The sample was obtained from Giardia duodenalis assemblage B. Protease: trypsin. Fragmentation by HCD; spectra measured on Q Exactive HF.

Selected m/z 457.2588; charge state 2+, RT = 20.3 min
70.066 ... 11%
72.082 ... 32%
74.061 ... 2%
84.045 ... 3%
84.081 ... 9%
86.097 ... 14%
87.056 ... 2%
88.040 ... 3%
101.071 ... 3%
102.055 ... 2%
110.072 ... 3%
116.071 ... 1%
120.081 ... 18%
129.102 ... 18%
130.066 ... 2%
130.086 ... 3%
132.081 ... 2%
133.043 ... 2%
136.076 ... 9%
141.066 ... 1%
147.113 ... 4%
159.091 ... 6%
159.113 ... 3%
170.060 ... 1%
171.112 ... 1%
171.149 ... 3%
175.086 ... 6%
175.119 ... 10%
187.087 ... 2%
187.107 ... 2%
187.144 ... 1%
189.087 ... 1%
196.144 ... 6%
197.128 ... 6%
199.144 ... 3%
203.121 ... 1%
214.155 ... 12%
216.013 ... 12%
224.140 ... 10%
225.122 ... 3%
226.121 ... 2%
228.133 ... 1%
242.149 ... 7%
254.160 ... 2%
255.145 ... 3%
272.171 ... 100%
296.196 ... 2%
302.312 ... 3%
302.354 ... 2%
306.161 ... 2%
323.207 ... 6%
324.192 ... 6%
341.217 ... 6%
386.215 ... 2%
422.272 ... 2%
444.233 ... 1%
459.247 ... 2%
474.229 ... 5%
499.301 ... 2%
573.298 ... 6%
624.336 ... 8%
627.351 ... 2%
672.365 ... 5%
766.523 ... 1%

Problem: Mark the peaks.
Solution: immonium P = 70.066 | immonium V = 72.082 | immonium Q-NH3 = 84.045 | immonium L/I = 86.097 | immonium D = 88.040 | a1+ = 101.071 | internal-VS-CO = 159.113 | internal-VV-CO = 171.149 | y1+ = 175.119 | internal-VS = 187.107 | internal-VV = 199.144 | a2+ = 214.155 | b2-H2O+ = 224.140 | b2-NH3+ = 225.122 | b2+ = 242.149 | y2-H2O+ = 254.160 | y2-NH3+ = 255.145 | y2+ = 272.171 | b3-H2O+ = 323.207 | b3-NH3+ = 324.192 | b3+ = 341.217 | b4-H2O+ = 422.272 | y4+ = 474.229 | y5+ = 573.298 | b6-H2O+ = 624.336 | y6+ = 672.365

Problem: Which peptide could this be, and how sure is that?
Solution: QLVVSDPR (99%)

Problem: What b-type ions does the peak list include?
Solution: b2 and b3.

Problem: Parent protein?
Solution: SSU ribosomal protein S9P/S16 (QR46_0337, A0A132NZX8), residues 171 to 178.

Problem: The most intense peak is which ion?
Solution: Identity of m/z 272.171: y2+ - the last 2 residues (PR), charge 1+.